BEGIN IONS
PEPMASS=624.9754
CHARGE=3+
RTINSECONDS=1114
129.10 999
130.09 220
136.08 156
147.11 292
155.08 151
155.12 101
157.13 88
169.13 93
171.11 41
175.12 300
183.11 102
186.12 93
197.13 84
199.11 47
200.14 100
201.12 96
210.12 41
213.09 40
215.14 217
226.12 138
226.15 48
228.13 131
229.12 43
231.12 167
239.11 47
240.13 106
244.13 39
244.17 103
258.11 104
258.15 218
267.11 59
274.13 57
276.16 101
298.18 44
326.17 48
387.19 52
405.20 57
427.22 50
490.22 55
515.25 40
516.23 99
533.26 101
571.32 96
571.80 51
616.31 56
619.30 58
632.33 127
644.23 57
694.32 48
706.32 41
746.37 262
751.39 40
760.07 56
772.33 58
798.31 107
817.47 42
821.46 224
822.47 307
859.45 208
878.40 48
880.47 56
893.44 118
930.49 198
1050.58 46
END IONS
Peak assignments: 147.11 (y1 +K); 276.16 (y2 +E); 405.20 (y3 +E); 533.26 (y4 +Q); 632.33 (y5 +V); 746.37 (y6 +N); 859.45 (y7 +I); 930.49 (y8 +A); 129.10 (y1-H2O); 130.09 (y1-NH3); 258.15 (y2-H2O); 387.19 (y3-H2O); 515.25 (y4-H2O); 516.23 (y4-NH3); 798.31 (b6-NH3); 619.30 (precursor-NH3+++)
Candidate: [Carbamyl]-KHEDFDKAINVQEEK
Match confidence: near certain, 99%
Chemical formula: C80H125N23O29; Bonds covered: 8 of 14; Protein match: Spectrin alpha chain, non-erythrocytic 1 (SPTAN1, Q13813); Protein positions: 1486-1500; Order not fixed by the main ion series: K1-K7

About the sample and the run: The biological material was derived from Homo sapiens. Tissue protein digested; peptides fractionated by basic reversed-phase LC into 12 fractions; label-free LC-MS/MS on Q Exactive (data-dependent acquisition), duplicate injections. Proteins were subjected to digestion with trypsin. Method used for fragmentation: HCD.